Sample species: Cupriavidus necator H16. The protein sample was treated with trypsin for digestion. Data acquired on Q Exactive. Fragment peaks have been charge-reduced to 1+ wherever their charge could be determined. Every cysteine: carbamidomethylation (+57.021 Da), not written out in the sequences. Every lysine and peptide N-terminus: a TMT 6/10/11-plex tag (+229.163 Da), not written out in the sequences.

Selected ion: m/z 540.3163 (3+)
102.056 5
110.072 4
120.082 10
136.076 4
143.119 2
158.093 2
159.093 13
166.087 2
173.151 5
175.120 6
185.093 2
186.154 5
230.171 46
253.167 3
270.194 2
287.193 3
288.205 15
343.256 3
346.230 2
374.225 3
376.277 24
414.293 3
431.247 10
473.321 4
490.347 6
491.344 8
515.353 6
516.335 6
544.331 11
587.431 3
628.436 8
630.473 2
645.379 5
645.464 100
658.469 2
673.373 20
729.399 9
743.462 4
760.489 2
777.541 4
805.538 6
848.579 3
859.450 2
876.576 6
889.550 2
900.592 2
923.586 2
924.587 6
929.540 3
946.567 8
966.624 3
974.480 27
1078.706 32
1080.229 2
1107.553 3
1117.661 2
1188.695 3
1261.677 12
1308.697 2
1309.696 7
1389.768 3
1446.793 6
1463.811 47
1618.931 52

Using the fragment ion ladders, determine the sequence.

The precursor has m/z 540.3163 and charge 3+, which gives a neutral mass of 1617.927 Da.

y ions in order from the C-terminus, measured from water plus a proton (19.018):
y1 376.277: +357.259 = K(+229.16)
y3 645.464: +269.187 = maybe L/I + R; order not shown
y4 760.489: +115.025 = D
y5 946.567: +186.078 = W
y7 1188.695: +242.128 = maybe E + L/I; order not shown
Whole peptide (MH+) minus the last y ion: 430.24 = maybe N + S, after taking off the terminal +229.16; order not shown

b series | from N-terminus | start H+ (1.007):
b1 287.193: +286.186 = G with the terminal +229.16
b2 374.225: +87.032 = S
b3 431.247: +57.022 = G
b4 544.331: +113.084 = L/I
b5 673.373: +129.042 = E
b6 859.450: +186.077 = W
b7 974.480: +115.030 = D
From the end of the b ladder to the whole peptide (MH+, less water): 626.44 = a gap that this step does not resolve

From these steps alone: GSGLEWD[269.187 Da]K. L stands for leucine or isoleucine, which have the same mass.

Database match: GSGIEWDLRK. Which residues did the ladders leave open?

- LR: calculated 269.185, observed 269.187
The peptide's calculated mass is 1617.924 Da.

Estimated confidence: almost certain, 99%
Fragment assignments: {"645.464": "y3", "1618.931": "prec", "230.171": "cleaved tag", "974.480": "b7", "376.277": "y1", "673.373": "b5", "159.093": "imm W", "544.331": "b4", "431.247": "b3", "946.567": "y5", "628.436": "y3-NH3", "516.335": "a4", "515.353": "y2-NH3", "102.056": "imm E", "645.379": "a5", "743.462": "y4-NH3", "1188.695": "y7", "929.540": "y5-NH3", "287.193": "b1", "374.225": "b2", "859.450": "b6", "270.194": "internal-LR", "346.230": "a2", "760.489": "y4"}